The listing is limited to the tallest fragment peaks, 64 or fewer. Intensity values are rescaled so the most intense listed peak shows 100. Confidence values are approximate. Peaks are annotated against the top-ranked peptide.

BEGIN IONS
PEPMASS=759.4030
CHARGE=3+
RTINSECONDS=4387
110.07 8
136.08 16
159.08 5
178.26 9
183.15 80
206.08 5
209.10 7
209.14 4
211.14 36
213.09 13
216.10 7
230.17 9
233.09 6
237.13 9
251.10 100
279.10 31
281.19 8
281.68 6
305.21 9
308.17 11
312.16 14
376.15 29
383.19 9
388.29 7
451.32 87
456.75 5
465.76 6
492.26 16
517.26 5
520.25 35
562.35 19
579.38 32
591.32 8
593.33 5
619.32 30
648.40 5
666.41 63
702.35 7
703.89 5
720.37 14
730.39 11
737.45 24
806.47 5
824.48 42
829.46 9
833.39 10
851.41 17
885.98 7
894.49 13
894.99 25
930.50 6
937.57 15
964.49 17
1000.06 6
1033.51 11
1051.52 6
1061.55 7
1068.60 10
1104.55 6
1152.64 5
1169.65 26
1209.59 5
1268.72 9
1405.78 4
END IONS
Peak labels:
m/z 451.32: y1
m/z 579.38: y2
m/z 666.41: y3
m/z 737.45: y4
m/z 824.48: y5
m/z 937.57: y6
m/z 1068.60: y7
m/z 1169.65: y8
m/z 1268.72: y9
m/z 1405.78: y10
m/z 894.49: y14 2+
m/z 279.10: b2
m/z 376.15: b3
m/z 562.35: y2-NH3
m/z 281.68: y2-NH3 2+
m/z 648.40: y3-H2O
m/z 806.47: y5-H2O
m/z 1152.64: y8-NH3
m/z 885.98: y14-NH3 2+
m/z 251.10: a2
m/z 159.08: internal SA
m/z 183.15: internal PL-CO
m/z 209.10: internal AH
m/z 209.14: internal HV-CO
m/z 211.14: internal PL
m/z 213.09: internal PD
m/z 216.10: internal SQ
m/z 237.13: internal HV
m/z 308.17: internal VAH
m/z 312.16: internal PDV
m/z 383.19: internal PDVA
m/z 520.25: internal PDVAH
m/z 593.33: internal PLPDVA
m/z 619.32: internal PDVAHV
m/z 110.07: immonium H
m/z 136.08: immonium Y
m/z 305.21: tag ion
m/z 894.99: y14 2+ M+1
Best hit: DYPLPDVAHVTMLSASQK(tmtpro) [0.99]
Chemical formula: C95[13C]7H163N23[15N]2O31S
Calculated monoisotopic mass: 2275.1843 Da
Precursor error: +1.3 ppm
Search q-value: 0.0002
Taxon: Mus musculus
Observed mass: 2275.187 Da

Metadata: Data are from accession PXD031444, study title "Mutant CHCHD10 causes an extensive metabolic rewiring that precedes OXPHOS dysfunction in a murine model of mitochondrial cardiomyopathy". This sample is of Mus musculus origin. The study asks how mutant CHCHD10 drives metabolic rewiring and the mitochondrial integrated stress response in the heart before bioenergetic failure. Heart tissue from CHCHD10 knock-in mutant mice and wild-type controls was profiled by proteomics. Enzyme: trypsin. For these measurements the instrument was Orbitrap Fusion Lumos and fragmentation was done by HCD.